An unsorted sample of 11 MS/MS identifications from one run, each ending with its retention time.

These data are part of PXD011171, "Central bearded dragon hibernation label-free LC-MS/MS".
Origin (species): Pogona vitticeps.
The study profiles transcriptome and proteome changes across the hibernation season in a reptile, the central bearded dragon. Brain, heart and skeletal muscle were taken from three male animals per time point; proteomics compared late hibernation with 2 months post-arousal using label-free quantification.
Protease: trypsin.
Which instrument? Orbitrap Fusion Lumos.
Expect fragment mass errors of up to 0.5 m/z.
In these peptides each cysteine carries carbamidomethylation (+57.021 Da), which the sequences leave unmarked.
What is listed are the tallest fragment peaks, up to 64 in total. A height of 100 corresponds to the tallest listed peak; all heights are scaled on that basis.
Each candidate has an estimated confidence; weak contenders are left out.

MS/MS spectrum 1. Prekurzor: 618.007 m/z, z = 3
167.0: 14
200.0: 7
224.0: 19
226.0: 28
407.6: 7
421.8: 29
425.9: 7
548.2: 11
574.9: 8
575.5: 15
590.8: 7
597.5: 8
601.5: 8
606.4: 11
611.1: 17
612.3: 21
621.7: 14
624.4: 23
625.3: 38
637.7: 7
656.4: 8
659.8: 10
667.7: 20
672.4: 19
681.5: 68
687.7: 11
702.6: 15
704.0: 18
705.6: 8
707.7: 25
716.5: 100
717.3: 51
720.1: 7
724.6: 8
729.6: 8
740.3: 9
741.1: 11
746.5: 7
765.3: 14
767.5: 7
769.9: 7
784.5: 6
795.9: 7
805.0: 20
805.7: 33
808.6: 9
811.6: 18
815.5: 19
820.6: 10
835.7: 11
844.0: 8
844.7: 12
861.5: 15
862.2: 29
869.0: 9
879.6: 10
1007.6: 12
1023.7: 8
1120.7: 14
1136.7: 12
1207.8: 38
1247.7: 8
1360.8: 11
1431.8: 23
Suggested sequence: SHSLKPRDLNVLAPTGF 0.99
Peak annotations: {"b10^2": 574.9, "p-H2O^3": 612.3, "b11^2": 624.4, "b12-NH3^2 or b12-H2O^2": 672.4, "y13-H2O^2": 705.6, "b13^2": 716.5, "b14^2": 765.3, "y15-H2O^2": 805.7, "b15^2": 815.5, "b16^2": 844.0, "b11": 1247.7, "b12": 1360.8, "b13": 1431.8}
RT: 55.0 min

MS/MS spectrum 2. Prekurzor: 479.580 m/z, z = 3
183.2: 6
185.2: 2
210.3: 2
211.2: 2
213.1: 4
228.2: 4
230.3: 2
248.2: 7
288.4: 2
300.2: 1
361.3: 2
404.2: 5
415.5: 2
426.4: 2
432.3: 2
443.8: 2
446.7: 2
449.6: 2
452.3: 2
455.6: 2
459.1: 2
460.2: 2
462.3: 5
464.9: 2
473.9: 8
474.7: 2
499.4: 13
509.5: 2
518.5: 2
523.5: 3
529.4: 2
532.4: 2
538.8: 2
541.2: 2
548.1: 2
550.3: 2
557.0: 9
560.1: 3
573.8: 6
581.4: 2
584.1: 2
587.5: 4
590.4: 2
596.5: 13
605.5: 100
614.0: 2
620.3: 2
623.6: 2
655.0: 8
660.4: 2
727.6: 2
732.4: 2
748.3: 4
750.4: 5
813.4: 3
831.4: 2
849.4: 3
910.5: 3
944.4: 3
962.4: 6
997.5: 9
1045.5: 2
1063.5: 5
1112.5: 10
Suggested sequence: KVPDSCCKTITK 0.99
Peak annotations: {"b2-NH3": 211.2, "b2": 228.2, "y2": 248.2, "y4": 462.3, "y8^2": 499.4, "y9^2": 557.0, "y5": 590.4, "y10-H2O^2": 596.5, "y10^2": 605.5, "y11^2": 655.0, "y6": 750.4, "y7": 910.5, "y8": 997.5, "y9": 1112.5}
RT: 30.4 min

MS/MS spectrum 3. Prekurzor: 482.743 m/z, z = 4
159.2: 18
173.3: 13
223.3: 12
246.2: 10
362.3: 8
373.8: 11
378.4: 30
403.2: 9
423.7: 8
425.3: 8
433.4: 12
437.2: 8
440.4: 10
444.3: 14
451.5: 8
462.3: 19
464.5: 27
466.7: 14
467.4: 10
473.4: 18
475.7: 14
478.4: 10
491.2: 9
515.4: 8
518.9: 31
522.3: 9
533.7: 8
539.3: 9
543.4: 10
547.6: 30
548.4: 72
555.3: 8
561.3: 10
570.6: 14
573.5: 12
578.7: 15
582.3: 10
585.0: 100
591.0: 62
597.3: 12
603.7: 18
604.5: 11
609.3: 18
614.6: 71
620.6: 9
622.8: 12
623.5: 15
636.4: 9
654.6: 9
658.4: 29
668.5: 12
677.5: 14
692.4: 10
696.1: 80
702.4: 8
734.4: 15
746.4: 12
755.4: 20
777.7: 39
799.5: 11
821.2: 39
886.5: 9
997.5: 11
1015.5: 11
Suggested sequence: SAESYYSTRKPPVSEAR 0.99
Peak annotations: {"b2": 159.2, "y2": 246.2, "y7^2": 378.4, "y4-H2O": 444.3, "y4": 462.3, "y12^3": 464.5, "p-H2O^4": 478.4, "y13^3 or b14^3": 518.9, "y5-H2O": 543.4, "y14^3": 547.6, "y5": 561.3, "y15^3": 591.0, "y11^2 or y16^3": 614.6, "y6": 658.4, "y12^2": 696.1, "y7": 755.4, "y13^2 or b14^2": 777.7, "y14^2": 821.2}
RT: 37.4 min

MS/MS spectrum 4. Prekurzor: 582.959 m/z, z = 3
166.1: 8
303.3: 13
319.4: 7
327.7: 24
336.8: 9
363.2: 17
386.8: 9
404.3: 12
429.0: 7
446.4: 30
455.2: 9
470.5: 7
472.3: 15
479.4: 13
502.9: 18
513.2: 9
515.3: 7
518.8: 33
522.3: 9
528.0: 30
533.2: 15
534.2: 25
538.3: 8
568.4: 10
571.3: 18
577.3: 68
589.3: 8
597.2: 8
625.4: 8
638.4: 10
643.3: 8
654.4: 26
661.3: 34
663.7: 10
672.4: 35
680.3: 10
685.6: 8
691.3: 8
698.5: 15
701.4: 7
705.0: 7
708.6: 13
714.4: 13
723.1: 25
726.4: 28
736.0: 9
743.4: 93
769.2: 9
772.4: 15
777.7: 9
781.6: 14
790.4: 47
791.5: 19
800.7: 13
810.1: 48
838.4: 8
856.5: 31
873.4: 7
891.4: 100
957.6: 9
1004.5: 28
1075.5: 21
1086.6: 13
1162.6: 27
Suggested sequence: KGDGNISAITEKETHF 0.99
Peak annotations: {"y1": 166.1, "y2": 303.3, "b7^2": 336.8, "y3": 404.3, "b9^2": 429.0, "y7^2": 446.4, "b5-NH3": 455.2, "b5": 472.3, "b10^2": 479.4, "y8^2": 502.9, "b15^3": 528.0, "y4": 533.2, "y9^2": 538.3, "b6-NH3": 568.4, "p-H2O^3": 577.3, "y11^2": 638.4, "y5-H2O": 643.3, "y5": 661.3, "b13^2 or b7": 672.4, "b14^2": 723.1, "b8-NH3": 726.4, "b8": 743.4, "y6-H2O or y14-H2O^2": 772.4, "y14^2": 781.6, "y6": 790.4, "y15^2": 810.1, "b9-H2O": 838.4, "b9": 856.5, "y7-H2O": 873.4, "y7": 891.4, "b10": 957.6, "y8": 1004.5, "y9": 1075.5, "b11": 1086.6, "y10": 1162.6}
RT: 45.9 min

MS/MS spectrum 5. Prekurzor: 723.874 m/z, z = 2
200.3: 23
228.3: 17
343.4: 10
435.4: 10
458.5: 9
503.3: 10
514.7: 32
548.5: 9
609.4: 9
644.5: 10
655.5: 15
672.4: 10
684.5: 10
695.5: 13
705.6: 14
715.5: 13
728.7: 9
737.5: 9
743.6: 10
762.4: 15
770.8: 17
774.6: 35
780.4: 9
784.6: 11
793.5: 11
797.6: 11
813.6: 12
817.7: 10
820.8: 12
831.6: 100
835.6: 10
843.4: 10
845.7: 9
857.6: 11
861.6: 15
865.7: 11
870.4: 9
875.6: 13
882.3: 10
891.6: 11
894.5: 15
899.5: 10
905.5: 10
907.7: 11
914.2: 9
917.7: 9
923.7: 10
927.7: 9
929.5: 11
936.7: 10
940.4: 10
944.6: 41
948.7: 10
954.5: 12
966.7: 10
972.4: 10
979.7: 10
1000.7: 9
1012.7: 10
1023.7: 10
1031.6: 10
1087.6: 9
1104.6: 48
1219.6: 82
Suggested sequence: NLDCLGPEILFR 0.99
Peak annotations: {"b2": 228.3, "b3": 343.4, "y3": 435.4, "b4": 503.3, "y4": 548.5, "y6": 774.6, "y7-H2O": 813.6, "y7": 831.6, "b8": 899.5, "y8": 944.6, "b9": 1012.7, "y9": 1104.6, "y10": 1219.6}
RT: 62.8 min

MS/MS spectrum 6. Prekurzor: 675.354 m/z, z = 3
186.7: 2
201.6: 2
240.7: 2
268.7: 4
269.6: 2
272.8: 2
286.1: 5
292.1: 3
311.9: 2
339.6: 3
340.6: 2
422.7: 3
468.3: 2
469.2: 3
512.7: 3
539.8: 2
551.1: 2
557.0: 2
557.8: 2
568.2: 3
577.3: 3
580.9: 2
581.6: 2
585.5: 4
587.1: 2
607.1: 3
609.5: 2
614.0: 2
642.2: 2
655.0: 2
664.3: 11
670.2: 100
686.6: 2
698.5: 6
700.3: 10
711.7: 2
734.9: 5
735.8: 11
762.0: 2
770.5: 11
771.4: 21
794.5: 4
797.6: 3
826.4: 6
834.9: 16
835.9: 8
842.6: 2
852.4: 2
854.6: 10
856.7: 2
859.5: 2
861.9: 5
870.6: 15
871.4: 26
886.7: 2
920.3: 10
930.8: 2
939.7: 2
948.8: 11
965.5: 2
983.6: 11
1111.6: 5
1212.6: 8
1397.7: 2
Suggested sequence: QGVAEAAGKTKEGVLYMGSK 0.99
Peak annotations: {"y5": 585.5, "y11^2": 607.1, "b14-H2O^2": 655.0, "b14^2": 664.3, "y6": 698.5, "y14^2": 734.9, "y15^2": 770.5, "b9-H2O": 794.5, "y7": 797.6, "y16^2": 834.9, "y8": 854.6, "y17^2": 870.6, "y18^2": 920.3, "y19^2": 948.8, "y9": 983.6, "y10": 1111.6, "y11": 1212.6, "y13": 1397.7}
RT: 43.4 min

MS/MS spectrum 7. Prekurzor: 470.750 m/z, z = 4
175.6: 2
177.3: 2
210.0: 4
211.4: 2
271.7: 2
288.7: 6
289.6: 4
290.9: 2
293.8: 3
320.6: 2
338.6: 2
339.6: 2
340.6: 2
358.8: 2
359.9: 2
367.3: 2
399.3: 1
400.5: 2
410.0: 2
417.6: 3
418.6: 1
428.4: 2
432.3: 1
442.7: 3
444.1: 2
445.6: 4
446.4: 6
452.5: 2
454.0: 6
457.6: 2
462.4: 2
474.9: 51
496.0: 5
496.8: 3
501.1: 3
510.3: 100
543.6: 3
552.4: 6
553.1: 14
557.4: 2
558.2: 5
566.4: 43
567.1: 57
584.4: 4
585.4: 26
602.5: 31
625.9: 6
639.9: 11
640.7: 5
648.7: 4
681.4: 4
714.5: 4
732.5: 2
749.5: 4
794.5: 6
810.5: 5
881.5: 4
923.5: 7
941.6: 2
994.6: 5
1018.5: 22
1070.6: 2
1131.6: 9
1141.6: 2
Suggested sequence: HAEPNRLAELFQGELR 0.99
Peak annotations: {"b8^2": 445.6, "b10^2": 566.4, "y5-H2O": 584.4, "y5-NH3": 585.4, "y5": 602.5, "b11^2": 639.9, "y6": 749.5, "b9": 1018.5, "b10": 1131.6}
RT: 57.2 min

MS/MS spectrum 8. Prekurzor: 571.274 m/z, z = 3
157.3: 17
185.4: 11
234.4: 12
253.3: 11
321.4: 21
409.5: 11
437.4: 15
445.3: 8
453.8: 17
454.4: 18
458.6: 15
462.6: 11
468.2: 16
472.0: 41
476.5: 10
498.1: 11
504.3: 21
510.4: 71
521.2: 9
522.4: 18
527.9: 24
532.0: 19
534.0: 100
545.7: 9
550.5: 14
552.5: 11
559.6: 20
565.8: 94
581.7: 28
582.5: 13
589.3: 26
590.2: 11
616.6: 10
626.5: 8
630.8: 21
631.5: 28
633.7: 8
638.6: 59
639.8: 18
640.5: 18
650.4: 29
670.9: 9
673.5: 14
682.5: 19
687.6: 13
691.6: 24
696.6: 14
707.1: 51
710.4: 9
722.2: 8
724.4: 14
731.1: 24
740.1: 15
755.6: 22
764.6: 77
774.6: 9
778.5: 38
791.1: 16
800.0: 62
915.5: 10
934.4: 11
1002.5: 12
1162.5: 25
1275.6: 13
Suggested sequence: LADHICSHQDTISSK 0.99
Peak annotations: {"a2": 157.3, "y2": 234.4, "y3": 321.4, "b4": 437.4, "y8^2": 458.6, "b8^2": 468.2, "y12^3": 472.0, "y13^3": 510.4, "b9^2": 532.0, "y14^3": 534.0, "b5": 550.5, "y10^2": 581.7, "b10^2": 589.3, "y11^2": 638.6, "y6": 650.4, "b12-H2O^2": 687.6, "b12^2": 696.6, "y12^2": 707.1, "b6": 710.4, "b13-H2O^2": 731.1, "b13^2": 740.1, "y13^2": 764.6, "b14-H2O^2": 774.6, "y7": 778.5, "y14^2": 800.0, "y8": 915.5, "b8": 934.4, "y9": 1002.5, "y10": 1162.5, "y11": 1275.6}
RT: 34.5 min

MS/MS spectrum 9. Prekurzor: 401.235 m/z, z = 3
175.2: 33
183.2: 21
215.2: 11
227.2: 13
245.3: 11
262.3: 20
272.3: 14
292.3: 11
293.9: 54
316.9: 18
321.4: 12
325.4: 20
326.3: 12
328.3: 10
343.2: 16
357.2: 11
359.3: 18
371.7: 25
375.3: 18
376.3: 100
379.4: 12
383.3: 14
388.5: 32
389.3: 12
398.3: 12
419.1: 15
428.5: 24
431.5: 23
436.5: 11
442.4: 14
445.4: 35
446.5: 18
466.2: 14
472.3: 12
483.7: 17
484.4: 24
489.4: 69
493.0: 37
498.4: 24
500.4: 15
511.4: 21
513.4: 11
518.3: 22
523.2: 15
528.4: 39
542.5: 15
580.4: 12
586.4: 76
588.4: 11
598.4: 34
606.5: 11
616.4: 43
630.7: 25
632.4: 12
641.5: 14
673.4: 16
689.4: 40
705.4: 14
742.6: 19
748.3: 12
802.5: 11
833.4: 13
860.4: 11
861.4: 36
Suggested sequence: KLSLSSPINSR 0.99
Peak annotations: {"y1": 175.2, "y4^2 or y2-NH3": 245.3, "y2": 262.3, "y5^2": 293.9, "b7^2": 357.2, "y3": 376.3, "b4": 442.4, "y4": 489.4, "b5-H2O": 511.4, "y5": 586.4, "b6": 616.4, "y6": 673.4}
RT: 43.6 min

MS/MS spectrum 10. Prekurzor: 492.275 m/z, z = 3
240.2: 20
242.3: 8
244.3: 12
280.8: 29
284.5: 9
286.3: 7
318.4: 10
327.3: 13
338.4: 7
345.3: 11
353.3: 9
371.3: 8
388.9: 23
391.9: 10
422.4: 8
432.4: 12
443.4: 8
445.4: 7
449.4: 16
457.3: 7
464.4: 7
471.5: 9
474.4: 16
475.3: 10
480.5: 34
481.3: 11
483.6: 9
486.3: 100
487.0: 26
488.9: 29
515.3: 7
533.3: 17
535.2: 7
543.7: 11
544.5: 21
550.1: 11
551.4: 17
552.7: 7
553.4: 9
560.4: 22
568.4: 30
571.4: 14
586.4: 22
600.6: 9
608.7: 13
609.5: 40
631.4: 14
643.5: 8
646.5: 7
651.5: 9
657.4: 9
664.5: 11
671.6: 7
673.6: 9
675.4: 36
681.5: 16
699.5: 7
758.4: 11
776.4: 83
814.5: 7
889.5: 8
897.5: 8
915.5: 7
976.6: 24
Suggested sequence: EKLQSITDSKTPK 0.99
Peak annotations: {"y2": 244.3, "y5^2": 280.8, "y6^2": 338.4, "y3": 345.3, "b3": 371.3, "y7^2": 388.9, "b7-H2O^2": 391.9, "y8^2": 445.4, "b8-H2O^2 or y12^3": 449.4, "p-H2O^3": 486.3, "y9^2": 488.9, "y5": 560.4, "b5-H2O": 568.4, "b5": 586.4, "y11^2": 609.5, "y12^2": 673.6, "y6": 675.4, "b6": 699.5, "y7": 776.4, "y8": 889.5, "b8-H2O": 897.5, "b8": 915.5, "y9": 976.6}
RT: 34.5 min

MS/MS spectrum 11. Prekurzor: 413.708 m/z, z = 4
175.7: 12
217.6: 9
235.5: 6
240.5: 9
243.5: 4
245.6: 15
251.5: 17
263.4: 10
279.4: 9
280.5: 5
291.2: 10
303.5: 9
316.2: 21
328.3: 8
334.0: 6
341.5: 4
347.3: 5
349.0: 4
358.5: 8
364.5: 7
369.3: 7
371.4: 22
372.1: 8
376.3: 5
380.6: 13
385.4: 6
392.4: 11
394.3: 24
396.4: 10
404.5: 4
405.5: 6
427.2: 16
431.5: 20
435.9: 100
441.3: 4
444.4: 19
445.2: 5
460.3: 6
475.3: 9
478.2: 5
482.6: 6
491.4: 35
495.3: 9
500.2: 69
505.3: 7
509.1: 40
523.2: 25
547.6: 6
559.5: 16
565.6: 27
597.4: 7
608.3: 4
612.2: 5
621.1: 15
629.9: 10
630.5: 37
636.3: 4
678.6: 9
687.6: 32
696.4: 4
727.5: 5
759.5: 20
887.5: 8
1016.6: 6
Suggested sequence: MFDELEQEAKQKR 0.99
Peak annotations: {"y6-H2O^2 or y9-H2O^3": 371.4, "y6^2": 380.6, "b3": 394.3, "y3": 431.5, "y7^2": 444.4, "a4": 495.3, "b4-H2O": 505.3, "y8^2": 509.1, "b4": 523.2, "y4": 559.5, "y9^2": 565.6, "a5": 608.3, "y10-H2O^2": 621.1, "y10^2": 629.9, "y5": 630.5, "b5": 636.3, "y11-H2O^2": 678.6, "y11^2": 687.6, "y6": 759.5, "y7": 887.5, "y8": 1016.6}
RT: 45.8 min